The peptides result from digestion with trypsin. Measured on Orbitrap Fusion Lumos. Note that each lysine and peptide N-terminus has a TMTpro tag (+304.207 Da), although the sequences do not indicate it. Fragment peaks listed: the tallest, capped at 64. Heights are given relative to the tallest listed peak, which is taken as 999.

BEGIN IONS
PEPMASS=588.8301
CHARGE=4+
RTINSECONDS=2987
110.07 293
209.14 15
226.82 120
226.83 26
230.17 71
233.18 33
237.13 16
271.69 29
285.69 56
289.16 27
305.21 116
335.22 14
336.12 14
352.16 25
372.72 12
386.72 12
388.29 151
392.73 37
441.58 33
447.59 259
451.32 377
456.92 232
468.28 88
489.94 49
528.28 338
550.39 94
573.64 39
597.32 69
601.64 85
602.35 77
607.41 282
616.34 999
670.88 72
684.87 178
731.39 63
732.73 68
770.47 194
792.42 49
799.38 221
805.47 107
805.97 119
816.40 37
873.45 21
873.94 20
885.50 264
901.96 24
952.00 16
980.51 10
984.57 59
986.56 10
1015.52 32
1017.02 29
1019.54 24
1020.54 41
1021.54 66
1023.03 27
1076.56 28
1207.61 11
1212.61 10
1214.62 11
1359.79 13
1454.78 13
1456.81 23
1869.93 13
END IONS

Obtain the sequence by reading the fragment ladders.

The precursor ion (m/z 588.8301, charge 4+) has a neutral mass of 2351.291 Da.

y-ion ladder, read starting at the C-terminus, from H2O plus a proton (19.018):
y1 451.32: +432.30 = K(+304.21)
y2 550.39: +99.07 = V
y3 607.41: +57.02 = G
y4 770.47: +163.06 = Y
y5 885.50: +115.03 = D
y6 984.57: +99.07 = V
Interval from the last y ion to the full peptide (MH+): 1367.73 = unidentified residues

b ladder (N-terminus first), start = proton (1.007):
b1 468.28: +467.27 = Y with the terminal +304.21
b2 597.32: +129.04 = E
b4 799.38: +202.06 = a gap (could be A + M, or C + V, or D + S, in either order)

Between the cleavages of b 799.38 and y 984.57, by the precursor mass: 569.36 = a gap (could be H + K(+304.21), in either order)

Combined: YE[202.06 Da][569.36 Da]VDYGVK. These steps give only the mass of each gap.

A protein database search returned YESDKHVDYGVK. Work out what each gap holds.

Gap 202.06 -> SD (202.059)
Gap 569.36 -> K(tmtpro)H (569.361)
The peptide's calculated mass is 2351.294 Da.

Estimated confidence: high
Ions assigned:
ion	m/z
Imm-H	110.07
int HV-CO	209.14
int HV	237.13
intact tag	305.21
int DYG	336.12
int HVD	352.16
y1+	451.32
b6+++	456.92
b1+	468.28
b7+++	489.94
b8+++	528.28
y2+	550.39
b2+	597.32
b10+++	601.64
y3+	607.41
b5++	616.34
b6++	684.87
y4+	770.47
b4+	799.38
b9++	873.45
y5+	885.50
b10++	901.96
y6+	984.57